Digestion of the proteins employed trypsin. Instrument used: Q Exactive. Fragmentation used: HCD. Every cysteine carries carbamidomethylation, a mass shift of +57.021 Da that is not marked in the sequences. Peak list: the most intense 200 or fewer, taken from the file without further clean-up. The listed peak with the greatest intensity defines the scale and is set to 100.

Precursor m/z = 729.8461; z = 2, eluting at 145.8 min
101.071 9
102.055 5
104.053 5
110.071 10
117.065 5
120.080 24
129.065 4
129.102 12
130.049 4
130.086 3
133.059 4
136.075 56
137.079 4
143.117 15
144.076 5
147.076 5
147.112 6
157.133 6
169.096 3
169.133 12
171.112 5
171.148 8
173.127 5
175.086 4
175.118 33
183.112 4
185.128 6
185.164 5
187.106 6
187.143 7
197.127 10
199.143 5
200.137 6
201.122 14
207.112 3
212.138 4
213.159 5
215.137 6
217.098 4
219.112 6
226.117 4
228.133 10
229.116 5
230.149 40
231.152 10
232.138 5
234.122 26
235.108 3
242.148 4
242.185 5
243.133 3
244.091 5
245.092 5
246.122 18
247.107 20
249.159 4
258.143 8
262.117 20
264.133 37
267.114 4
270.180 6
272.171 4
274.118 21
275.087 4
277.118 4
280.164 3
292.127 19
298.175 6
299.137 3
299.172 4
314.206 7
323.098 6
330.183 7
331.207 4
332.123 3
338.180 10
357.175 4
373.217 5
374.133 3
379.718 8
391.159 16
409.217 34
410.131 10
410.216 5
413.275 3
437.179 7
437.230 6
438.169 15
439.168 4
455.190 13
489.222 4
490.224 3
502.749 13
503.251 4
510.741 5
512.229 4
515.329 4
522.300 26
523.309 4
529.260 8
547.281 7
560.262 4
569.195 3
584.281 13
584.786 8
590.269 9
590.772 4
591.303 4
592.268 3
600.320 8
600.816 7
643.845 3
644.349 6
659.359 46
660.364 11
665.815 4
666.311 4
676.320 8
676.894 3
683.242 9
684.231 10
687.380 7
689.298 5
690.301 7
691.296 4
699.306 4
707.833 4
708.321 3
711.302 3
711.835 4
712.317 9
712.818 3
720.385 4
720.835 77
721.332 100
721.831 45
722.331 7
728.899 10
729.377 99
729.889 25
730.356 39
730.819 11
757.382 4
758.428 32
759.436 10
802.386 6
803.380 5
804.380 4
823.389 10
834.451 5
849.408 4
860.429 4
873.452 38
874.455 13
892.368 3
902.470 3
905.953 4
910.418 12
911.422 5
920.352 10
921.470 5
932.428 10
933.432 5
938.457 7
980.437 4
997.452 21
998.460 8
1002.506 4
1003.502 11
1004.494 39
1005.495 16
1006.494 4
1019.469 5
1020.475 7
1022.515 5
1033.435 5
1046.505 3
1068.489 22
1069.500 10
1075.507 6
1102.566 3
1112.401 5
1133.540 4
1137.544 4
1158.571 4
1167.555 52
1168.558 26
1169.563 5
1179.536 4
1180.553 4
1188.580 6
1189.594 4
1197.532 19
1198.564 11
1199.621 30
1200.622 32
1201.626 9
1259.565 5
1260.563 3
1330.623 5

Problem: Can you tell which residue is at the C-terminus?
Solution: Residue: arginine (R).

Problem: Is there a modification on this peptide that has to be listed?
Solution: No, none.

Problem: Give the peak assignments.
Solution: 101.071 [a(1)], 104.053 [immonium M], 110.071 [immonium H], 136.075 [immonium Y], 137.079 [immonium Y isotope], 157.133 [internal IA-CO], 175.118 [y(1)], 185.128 [internal IA], 207.112 [internal AY-CO], 235.108 [internal AY], 264.133 [a(2)], 274.118 [b(2)-H2O], 292.127 [b(2)], 330.183 [y(5)++], 338.180 [y(2)], 379.718 [y(6)++], 409.217 [y(3)], 437.179 [b(3)-H2O], 437.230 [y(7)++], 455.190 [b(3)], 502.749 [y(8)++], 503.251 [y(8)++ isotope], 522.300 [y(4)], 584.281 [y(9)++], 584.786 [y(9)++ isotope], 659.359 [y(5)], 660.364 [y(5) isotope], 665.815 [y(10)++], 683.242 [b(5)-H2O], 684.231 [b(5)-NH3], 720.835 [parent-H2O++], 721.332 [parent-NH3++], 721.831 [parent-NH3++ isotope], 722.331 [parent-NH3++ 2nd isotope], 758.428 [y(6)], 759.436 [y(6) isotope], 873.452 [y(7)], 874.455 [y(7) isotope], 920.352 [b(7)-NH3], 1004.494 [y(8)], 1005.495 [y(8) isotope], 1006.494 [y(8) 2nd isotope], 1033.435 [b(8)-NH3], 1167.555 [y(9)], 1168.558 [y(9) isotope], 1169.563 [y(9) 2nd isotope], 1330.623 [y(10)]

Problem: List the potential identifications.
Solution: QYYMDVHIAYR
Est. probability: 0.99

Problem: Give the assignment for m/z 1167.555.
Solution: The m/z 1167.555 peak is y(9), meaning the last 9 residues (YMDVHIAYR), charge 1+.

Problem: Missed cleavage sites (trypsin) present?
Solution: It has none.

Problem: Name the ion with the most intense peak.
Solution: The peak at m/z 721.332 is assigned to parent-NH3++, which represents the whole peptide after loss of ammonia.

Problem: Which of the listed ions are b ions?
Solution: b2 and b3.